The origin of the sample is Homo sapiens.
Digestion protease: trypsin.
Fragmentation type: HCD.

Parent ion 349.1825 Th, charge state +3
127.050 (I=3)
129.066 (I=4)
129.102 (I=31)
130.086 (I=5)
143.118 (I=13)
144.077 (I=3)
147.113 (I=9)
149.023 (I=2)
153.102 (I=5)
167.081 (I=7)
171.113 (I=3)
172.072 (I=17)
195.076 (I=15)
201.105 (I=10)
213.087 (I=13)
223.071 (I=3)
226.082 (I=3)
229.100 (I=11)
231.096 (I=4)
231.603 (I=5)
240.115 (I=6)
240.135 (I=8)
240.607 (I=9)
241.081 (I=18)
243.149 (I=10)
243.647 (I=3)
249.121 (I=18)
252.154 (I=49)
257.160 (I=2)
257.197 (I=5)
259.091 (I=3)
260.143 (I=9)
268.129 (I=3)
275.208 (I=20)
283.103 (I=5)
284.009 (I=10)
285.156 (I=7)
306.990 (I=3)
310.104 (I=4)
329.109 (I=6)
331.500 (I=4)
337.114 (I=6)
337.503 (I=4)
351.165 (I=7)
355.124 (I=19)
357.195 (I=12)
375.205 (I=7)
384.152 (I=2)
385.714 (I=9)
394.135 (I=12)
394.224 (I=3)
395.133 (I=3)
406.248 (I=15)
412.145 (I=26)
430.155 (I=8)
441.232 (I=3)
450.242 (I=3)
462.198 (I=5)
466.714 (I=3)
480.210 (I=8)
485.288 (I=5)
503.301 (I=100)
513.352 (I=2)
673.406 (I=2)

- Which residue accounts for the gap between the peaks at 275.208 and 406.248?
  A gap of 131.040 fits methionine (M), residue mass 131.040.

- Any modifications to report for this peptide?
  No.

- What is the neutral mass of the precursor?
  A neutral mass of 1044.526 Da follows from (m/z − 1.00728) × 3.

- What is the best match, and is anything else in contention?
  1) EENGIPMKK - 0.99

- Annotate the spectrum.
  147.113 is y1, 275.208 is y2, 406.248 is y3, 503.301 is y4, 252.154 is y4^2, 673.406 is y6, 394.224 is y7^2, 259.091 is b2, 430.155 is b4, 129.102 is y1-H2O, 130.086 is y1-NH3, 257.197 is y2-H2O, 485.288 is y4-H2O, 385.714 is y7-NH3^2, 241.081 is b2-H2O, 355.124 is b3-H2O, 412.145 is b4-H2O, 231.096 is a2, 143.118 is int GI-CO, 144.077 is int NG-CO, 171.113 is int GI, 172.072 is int NG, 201.105 is int PM-CO, 229.100 is int PM, 260.143 is int MK, 285.156 is int NGI, 357.195 is int PMK

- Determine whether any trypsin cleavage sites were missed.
  The missed-cleavage count is 1, with no cut after K8.

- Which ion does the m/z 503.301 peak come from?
  The ion y4 accounts for m/z 503.301: the last 4 residues (PMKK), charge 1+.

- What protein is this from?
  Inorganic pyrophosphatase 2, mitochondrial (PPA2, Q9H2U2), residues 74 to 82.

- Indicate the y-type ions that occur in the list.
  y1, y2, y3, y4, y6 and y7.